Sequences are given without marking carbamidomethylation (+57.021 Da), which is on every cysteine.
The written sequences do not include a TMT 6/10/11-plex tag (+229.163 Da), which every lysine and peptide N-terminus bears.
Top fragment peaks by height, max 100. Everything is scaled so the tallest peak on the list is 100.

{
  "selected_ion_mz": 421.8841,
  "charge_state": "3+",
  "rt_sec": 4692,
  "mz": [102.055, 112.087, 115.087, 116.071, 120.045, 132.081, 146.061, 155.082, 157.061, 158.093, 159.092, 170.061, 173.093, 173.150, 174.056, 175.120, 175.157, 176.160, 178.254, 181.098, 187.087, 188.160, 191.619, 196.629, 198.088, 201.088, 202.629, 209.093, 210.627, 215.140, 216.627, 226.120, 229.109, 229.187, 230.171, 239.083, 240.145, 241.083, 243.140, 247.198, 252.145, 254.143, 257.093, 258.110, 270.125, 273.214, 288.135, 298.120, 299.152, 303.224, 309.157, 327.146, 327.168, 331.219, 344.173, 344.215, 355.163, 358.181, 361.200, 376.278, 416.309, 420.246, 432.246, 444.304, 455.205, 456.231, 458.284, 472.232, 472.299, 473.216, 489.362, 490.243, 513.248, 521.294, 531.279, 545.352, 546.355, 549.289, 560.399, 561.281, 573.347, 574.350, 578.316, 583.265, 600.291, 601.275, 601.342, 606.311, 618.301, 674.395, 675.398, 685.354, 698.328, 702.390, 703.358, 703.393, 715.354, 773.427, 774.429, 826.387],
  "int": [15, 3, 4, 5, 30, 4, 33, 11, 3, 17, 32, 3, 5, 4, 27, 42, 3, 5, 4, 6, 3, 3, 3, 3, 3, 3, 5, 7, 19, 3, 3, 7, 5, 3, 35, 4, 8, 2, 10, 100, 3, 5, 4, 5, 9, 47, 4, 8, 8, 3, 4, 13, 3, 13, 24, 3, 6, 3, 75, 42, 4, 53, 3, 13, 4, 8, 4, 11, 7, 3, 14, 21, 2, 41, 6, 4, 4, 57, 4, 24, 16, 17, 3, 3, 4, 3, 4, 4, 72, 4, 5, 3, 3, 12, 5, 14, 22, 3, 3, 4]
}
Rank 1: W(+3.99)EPGAEWR
ID confidence: high, 90%
Modifications: oxidation to kynurenine on W1; Calculated mass: 1262.6247 Da; Intensity explained: 49%; Bond coverage: 7 of 7; Protein's organism: Desulfitobacterium hafniense
Explained peaks:
| m/z | ion |
|---|---|
| 175.120 | y1+ |
| 361.200 | y2+ |
| 490.243 | y3+ |
| 561.281 | y4+ |
| 618.301 | y5+ |
| 715.354 | y6+ |
| 358.181 | y6++ |
| 420.246 | b1+ |
| 549.289 | b2+ |
| 703.358 | b4+ |
| 158.093 | y1-NH3+ |
| 344.173 | y2-NH3+ |
| 472.232 | y3-H2O+ |
| 473.216 | y3-NH3+ |
| 600.291 | y5-H2O+ |
| 601.275 | y5-NH3+ |
| 698.328 | y6-NH3+ |
| 826.387 | y7-H2O+ |
| 531.279 | b2-H2O+ |
| 685.354 | b4-H2O+ |
| 521.294 | a2+ |
| 155.082 | int PG |
| 173.093 | int AE-CO |
| 201.088 | int AE |
| 226.120 | int PGA |
| 258.110 | int GAE |
| 355.163 | int EPGA |
| 102.055 | immonium E |
| 112.087 | immonium R-NH3 |
| 159.092 | immonium W |
| 230.171 | whole tag |

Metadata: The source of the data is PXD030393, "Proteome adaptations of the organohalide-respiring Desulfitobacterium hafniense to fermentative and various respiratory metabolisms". organism=Desulfitobacterium hafniense DCB-2. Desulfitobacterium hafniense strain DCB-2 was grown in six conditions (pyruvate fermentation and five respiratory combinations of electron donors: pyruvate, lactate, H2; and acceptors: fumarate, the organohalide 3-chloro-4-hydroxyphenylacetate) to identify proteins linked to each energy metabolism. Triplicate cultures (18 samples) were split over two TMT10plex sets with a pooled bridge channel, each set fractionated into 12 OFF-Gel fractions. The proteins had been digested by trypsin. Fragmentation: HCD; instrument: Orbitrap Fusion Lumos.